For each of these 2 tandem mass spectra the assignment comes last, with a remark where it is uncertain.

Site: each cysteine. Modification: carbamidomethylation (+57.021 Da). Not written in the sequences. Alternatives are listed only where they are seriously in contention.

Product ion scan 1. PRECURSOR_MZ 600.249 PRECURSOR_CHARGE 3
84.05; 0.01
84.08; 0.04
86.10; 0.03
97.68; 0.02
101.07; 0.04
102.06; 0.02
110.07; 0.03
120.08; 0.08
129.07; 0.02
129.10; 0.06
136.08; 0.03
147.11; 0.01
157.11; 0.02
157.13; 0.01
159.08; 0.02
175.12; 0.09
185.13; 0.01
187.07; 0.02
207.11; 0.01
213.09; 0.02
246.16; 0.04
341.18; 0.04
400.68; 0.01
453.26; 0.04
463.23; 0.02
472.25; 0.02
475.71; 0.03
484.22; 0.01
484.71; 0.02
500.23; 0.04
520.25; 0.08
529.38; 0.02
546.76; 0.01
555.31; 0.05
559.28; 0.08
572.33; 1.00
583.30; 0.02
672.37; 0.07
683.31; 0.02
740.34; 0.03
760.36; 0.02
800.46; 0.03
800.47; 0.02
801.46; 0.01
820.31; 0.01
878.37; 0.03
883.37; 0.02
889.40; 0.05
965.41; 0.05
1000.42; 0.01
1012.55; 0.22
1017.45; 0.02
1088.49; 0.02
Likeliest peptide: unknown

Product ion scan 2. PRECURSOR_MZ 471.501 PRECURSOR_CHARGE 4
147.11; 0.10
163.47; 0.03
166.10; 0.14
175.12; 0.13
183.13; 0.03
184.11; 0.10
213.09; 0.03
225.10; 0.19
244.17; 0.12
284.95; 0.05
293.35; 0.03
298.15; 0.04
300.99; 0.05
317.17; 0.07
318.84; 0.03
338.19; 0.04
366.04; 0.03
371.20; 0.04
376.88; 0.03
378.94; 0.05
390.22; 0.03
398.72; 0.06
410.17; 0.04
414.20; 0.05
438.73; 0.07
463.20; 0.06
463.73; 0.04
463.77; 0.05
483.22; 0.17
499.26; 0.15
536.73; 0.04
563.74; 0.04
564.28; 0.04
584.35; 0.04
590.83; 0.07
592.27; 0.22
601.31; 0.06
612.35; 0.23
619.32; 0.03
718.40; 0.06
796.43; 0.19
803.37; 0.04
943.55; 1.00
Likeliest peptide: GGYADHVTLRLNVENPK [medium]
Annotation:
147.11; 0.10 (y1)
163.47; 0.03 (unknown)
166.10; 0.14 (unknown)
175.12; 0.13 (b4 2+)
183.13; 0.03 (unknown)
184.11; 0.10 (unknown)
213.09; 0.03 (unknown)
225.10; 0.19 (unknown)
244.17; 0.12 (y2)
284.95; 0.05 (unknown)
293.35; 0.03 (unknown)
298.15; 0.04 (unknown)
300.99; 0.05 (unknown)
317.17; 0.07 (unknown)
318.84; 0.03 (unknown)
338.19; 0.04 (unknown)
366.04; 0.03 (unknown)
371.20; 0.04 (unknown)
376.88; 0.03 (unknown)
378.94; 0.05 (unknown)
390.22; 0.03 (unknown)
398.72; 0.06 (unknown)
410.17; 0.04 (unknown)
414.20; 0.05 (unknown)
438.73; 0.07 (unknown)
463.20; 0.06 (unknown)
463.73; 0.04 (unknown)
463.77; 0.05 (unknown)
483.22; 0.17 (unknown)
499.26; 0.15 (unknown)
536.73; 0.04 (unknown)
563.74; 0.04 (unknown)
564.28; 0.04 (unknown)
584.35; 0.04 (unknown)
590.83; 0.07 (unknown)
592.27; 0.22 (b11 2+ or y10 2+)
601.31; 0.06 (b6)
612.35; 0.23 (unknown)
619.32; 0.03 (unknown)
718.40; 0.06 (unknown)
796.43; 0.19 (y7-NH3)
803.37; 0.04 (y14 2+)
943.55; 1.00 (unknown)

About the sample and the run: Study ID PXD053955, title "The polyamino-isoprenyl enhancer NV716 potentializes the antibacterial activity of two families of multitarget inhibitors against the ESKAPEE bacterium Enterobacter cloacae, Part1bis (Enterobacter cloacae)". The sample originates from Enterobacter cloacae. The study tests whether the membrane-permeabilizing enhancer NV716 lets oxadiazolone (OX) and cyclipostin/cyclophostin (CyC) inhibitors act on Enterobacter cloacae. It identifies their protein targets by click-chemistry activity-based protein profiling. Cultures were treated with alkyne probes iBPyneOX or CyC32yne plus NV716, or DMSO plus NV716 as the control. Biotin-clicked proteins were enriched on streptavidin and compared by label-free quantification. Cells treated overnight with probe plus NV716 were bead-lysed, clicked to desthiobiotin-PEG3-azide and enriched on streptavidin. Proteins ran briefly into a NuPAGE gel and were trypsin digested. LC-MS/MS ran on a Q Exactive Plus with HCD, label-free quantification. Digest: trypsin. Mass spectrometer used: Q Exactive Plus. Fragment masses are of low resolution, good to about 0.5 m/z.